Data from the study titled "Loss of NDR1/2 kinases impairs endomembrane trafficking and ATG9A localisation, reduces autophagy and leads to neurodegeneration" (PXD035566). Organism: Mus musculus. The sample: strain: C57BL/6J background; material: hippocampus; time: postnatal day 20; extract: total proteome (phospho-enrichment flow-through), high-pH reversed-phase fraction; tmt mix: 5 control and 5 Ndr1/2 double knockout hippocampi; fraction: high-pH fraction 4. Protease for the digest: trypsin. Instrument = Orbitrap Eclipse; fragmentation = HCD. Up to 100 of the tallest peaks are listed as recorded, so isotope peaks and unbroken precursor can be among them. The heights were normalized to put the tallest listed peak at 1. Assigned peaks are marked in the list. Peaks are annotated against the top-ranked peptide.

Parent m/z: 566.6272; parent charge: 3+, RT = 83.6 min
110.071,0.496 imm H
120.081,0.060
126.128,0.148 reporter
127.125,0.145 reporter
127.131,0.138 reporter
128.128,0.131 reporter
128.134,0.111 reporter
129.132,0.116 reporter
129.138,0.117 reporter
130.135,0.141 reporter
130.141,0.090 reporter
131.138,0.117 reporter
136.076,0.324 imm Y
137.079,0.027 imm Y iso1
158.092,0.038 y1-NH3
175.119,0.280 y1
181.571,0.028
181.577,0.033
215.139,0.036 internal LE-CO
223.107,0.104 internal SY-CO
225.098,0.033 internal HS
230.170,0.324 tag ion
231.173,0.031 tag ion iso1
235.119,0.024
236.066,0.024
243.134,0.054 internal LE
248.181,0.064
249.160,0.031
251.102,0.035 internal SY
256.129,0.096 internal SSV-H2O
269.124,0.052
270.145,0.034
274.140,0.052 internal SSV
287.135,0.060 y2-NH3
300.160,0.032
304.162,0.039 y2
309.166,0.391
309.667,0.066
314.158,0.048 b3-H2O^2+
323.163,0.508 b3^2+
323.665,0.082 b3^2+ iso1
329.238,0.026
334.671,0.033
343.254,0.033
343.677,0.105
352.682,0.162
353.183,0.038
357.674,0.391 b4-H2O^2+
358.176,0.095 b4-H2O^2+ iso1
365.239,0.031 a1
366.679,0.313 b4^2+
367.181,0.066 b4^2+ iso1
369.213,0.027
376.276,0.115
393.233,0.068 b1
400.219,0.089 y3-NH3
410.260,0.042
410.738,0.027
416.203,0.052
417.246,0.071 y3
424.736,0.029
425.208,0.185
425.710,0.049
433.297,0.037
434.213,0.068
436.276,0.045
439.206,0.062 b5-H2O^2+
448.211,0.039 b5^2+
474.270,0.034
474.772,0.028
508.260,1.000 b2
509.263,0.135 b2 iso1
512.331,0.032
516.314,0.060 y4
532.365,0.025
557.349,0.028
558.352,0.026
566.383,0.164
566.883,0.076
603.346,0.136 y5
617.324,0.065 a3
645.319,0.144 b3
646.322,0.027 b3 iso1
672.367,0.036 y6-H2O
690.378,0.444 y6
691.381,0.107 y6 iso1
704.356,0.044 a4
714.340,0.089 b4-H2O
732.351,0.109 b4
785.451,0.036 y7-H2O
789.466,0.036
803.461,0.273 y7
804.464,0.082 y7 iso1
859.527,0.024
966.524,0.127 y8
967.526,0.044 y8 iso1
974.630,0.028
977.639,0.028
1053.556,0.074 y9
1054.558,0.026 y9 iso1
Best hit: [TMT6plex]-YDHSYLSSVLER, very strong
Modified residues: a TMT 6/10/11-plex tag on the N-terminus | Formula: C73[13C]4H117N18[15N]O24 | Mass error: -1.5 ppm | Explained intensity: 77% | Bond coverage: 11 of 11 | Protein: Immunoglobulin-like domain-containing receptor 2 (Ildr2, B5TVM2) | Species: Mus musculus | Measured neutral mass: 1696.860 Da | Order taken from the database: none